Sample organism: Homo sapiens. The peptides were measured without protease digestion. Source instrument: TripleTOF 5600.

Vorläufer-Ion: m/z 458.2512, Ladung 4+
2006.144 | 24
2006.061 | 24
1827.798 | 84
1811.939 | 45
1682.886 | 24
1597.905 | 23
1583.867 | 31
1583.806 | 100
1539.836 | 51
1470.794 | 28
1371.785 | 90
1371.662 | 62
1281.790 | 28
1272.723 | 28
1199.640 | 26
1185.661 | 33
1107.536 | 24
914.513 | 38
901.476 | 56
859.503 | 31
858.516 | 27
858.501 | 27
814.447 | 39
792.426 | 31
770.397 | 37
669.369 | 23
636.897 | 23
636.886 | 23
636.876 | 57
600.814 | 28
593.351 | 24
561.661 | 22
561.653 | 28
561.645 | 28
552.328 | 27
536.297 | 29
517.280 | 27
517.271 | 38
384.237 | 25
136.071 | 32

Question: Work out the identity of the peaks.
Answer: {"517.271": "y4", "814.447": "b6", "901.476": "b7 +S", "536.297": "b9++ +LG", "600.814": "b10++ +E", "1583.867": "b13 +IRN", "792.426": "b13++", "1682.886": "b14 +V", "561.645": "b14+++", "384.237": "internal-IRN"}

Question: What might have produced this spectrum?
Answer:
  IPRHYFSLGEIRNVE (prob. 99%)